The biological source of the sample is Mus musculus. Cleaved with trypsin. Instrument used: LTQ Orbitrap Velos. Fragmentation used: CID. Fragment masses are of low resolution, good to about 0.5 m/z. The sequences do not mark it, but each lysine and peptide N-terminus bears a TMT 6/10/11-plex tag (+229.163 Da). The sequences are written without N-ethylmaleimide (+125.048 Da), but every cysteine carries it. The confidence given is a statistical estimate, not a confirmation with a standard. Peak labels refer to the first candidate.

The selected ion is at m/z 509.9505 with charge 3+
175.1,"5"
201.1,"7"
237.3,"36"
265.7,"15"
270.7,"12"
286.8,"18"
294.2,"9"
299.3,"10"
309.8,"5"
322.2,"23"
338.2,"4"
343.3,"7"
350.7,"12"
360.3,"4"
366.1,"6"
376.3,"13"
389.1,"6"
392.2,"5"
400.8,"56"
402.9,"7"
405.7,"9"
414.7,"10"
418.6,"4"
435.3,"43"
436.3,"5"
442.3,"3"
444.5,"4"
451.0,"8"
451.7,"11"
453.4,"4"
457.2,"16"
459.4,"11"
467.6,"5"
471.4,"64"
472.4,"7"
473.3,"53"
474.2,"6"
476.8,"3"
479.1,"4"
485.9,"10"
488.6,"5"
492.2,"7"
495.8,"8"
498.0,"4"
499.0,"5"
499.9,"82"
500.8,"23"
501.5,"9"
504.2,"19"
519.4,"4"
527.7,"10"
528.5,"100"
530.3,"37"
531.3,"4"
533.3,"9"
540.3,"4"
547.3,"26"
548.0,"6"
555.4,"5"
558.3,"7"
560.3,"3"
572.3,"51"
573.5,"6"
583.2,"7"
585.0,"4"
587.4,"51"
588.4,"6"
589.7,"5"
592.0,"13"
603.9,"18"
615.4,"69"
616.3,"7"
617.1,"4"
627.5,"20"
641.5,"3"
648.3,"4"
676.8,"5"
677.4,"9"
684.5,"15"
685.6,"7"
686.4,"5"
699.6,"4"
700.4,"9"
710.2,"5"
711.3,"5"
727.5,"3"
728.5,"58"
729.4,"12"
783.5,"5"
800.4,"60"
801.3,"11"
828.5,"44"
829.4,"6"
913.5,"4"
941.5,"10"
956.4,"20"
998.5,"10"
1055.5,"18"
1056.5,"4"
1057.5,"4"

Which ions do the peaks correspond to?
y1 at 175.1, y2 at 322.2, y3 at 435.3, y4 at 572.3, y4++ at 286.8, y5 at 800.4, y5++ at 400.8, y6 at 913.5, y6++ at 457.2, y7++ at 485.9, b1 at 343.3, b2 at 471.4, b3 at 558.3, b4 at 615.4, b5 at 728.5, b6 at 956.4, b7++ at 547.3, b8++ at 603.9, b9++ at 677.4, b3-H2O at 540.3, a3 at 530.3, a4 at 587.4, prec-H2O+++ at 504.2, y3 M+1 at 436.3, b2 M+1 at 472.4, y4 M+1 at 573.5, b4 M+1 at 616.3, b5 M+1 at 729.4, y5 M+1 at 801.3

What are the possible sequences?
- LQSGICHLFR (prob. 0.99)